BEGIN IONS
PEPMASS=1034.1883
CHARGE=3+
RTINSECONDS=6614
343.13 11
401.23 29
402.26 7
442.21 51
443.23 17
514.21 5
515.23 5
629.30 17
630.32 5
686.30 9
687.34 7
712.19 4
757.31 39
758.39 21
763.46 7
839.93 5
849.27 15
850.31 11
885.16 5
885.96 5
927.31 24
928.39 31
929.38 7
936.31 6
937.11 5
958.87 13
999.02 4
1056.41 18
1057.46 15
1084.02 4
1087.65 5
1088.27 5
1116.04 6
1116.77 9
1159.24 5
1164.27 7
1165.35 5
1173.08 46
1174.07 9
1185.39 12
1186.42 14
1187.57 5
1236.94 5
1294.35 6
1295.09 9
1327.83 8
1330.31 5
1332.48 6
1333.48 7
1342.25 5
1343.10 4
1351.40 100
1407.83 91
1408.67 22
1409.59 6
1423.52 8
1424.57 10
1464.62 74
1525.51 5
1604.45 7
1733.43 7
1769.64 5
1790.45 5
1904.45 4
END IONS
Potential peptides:
* [+229.1629]-IVPFYSGGNC[+57.0215]VTDEFEEGIQDIILR	99%
Modifications: a TMT 6/10/11-plex tag on the N-terminus and carbamidomethylation on C10
Chemical formula: C136[13C]4H215N32[15N]O44S
Theoretical neutral mass: 3099.5426 Da
Bond coverage: 15 of 24
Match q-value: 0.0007
Protein: BAG family molecular chaperone regulator 5 (Bag5, Q8CI32)
Position in protein: 109-133
Organism: Mus musculus
Precursor neutral mass: 3099.543 Da
Peak assignments: b1 = 343.13 | y3 = 401.23 | y3 isotope = 402.26 | b2 = 442.21 | b2 isotope = 443.23 | y4 = 514.21 | y5 = 629.30 | y5 isotope = 630.32 | b4 = 686.30 | b11(2+) = 712.19 | y6 = 757.31 | y6 isotope = 758.39 | b5 = 849.27 | y8 = 927.31 | b6 = 936.31 | b15(2+) = 958.87 | y9 = 1056.41 | y9 isotope = 1057.46 | b17(2+) = 1087.65 | b18(2+) = 1116.04 | y10 = 1185.39 | b20(2+) = 1236.94 | y11 = 1332.48 | y11 isotope = 1333.48 | b11 = 1423.52

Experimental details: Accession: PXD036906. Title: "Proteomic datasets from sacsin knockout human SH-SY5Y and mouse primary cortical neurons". The specimen is from Mus musculus. Proteolytic enzyme: trypsin. Fragmentation type: CID. Fragments were measured at unit resolution, so match them within 0.5 m/z.